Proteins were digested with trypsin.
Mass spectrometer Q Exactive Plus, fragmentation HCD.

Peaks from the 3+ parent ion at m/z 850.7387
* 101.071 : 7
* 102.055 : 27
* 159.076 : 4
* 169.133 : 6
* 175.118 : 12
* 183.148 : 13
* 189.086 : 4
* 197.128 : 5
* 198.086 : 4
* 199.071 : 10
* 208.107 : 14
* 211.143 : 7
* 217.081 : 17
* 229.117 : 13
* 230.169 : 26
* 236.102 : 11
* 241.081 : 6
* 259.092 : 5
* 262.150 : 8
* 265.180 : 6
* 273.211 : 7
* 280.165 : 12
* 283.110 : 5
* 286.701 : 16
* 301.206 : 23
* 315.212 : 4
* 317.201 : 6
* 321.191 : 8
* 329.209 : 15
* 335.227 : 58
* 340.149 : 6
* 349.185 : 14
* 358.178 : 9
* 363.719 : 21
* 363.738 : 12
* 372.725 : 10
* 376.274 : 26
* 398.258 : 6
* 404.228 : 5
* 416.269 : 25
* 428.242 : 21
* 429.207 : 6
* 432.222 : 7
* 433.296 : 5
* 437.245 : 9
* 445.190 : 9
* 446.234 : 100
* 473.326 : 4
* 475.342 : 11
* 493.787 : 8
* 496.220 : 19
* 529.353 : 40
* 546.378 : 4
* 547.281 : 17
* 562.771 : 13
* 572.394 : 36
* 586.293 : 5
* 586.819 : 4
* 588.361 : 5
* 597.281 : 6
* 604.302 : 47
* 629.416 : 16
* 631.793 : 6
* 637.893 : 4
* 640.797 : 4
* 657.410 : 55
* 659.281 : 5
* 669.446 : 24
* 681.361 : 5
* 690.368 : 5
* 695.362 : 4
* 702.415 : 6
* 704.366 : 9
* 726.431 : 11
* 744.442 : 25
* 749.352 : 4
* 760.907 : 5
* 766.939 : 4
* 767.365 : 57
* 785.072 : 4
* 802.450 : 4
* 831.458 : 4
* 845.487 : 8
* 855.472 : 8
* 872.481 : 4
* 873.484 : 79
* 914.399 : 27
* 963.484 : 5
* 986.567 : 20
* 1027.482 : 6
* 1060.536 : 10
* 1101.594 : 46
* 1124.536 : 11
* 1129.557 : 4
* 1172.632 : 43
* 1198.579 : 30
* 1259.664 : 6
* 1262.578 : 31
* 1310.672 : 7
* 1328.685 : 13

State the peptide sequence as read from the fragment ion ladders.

Precursor: m/z 850.7387; charge: 3+; neutral mass: 2549.194 Da.

y series, C-terminal residue first, counted from water plus a proton (19.018):
y1 175.118: +156.100 = R
y2 262.150: +87.032 = S
y3 349.185: +87.035 = S
y4 446.234: +97.049 = P
y5 547.281: +101.047 = T
y6 604.302: +57.021 = G
y7 767.365: +163.063 = Y
y8 914.399: +147.034 = M(+15.99)
y9 1027.482: +113.083 = L/I
y10 1124.536: +97.054 = P
From the last y ion to the intact peptide (MH+): 1425.67 = a gap of unknown composition

Series: b; read from: N-terminus; start: a proton (1.007):
b1 317.201: +316.194 = S with the terminal +229.16
b2 416.269: +99.068 = V
b3 529.353: +113.084 = L/I
b4 657.410: +128.057 = Q
b5 744.442: +87.032 = S
b6 873.484: +129.042 = E
b7 986.567: +113.083 = L/I
b8 1101.594: +115.027 = D
b9 1172.632: +71.038 = A
b10 1259.664: +87.032 = S

Joining the ladders at b 1259.664 and y 1124.536: 167.01 = S(+79.97)

Match: [TMT6plex]-SVLQSEIDASS[Phospho]PLM[Oxidation]YGTPSSR, calculated mass 2549.192 Da. The steps do not tell L from I, so the letters chosen there are not shown by the ladders.

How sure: very strong, 99%
Explained peaks: 446.234 is y4 | 873.484 is b6 | 767.365 is y7 | 657.410 is b4 | 604.302 is y6 | 1101.594 is b8 | 1172.632 is b9 | 529.353 is b3 | 914.399 is y8 | 102.055 is imm(E) | 230.169 is whole tag | 744.442 is b5 | 416.269 is b2 | 986.567 is b7 | 547.281 is y5 | 217.081 is SE internal | 629.416 is a4 | 349.185 is y3 | 229.117 is ID internal | 1328.685 is b11-H3PO4 | 183.148 is PL-CO internal | 562.771 is y10++ | 175.118 is y1 | 1124.536 is y10 | 726.431 is b5-H2O | 199.071 is SE-H2O internal | 1060.536 is y10-CH4SO | 358.178 is PLM[Oxidation] internal | 445.190 is SEID internal | 262.150 is y2 | 855.472 is b6-H2O | 845.487 is a6 | 101.071 is imm(Q) | 211.143 is PL internal | 398.258 is b2-H2O | 429.207 is y4-NH3 | 317.201 is b1 | 1259.664 is b10 | 597.281 is y11-H3PO4++ | 1027.482 is y9 | 586.293 is y6-H2O | 963.484 is y9-CH4SO | 159.076 is AS internal | 749.352 is y7-H2O | 640.797 is y12-H3PO4++ | 189.086 is SE-CO internal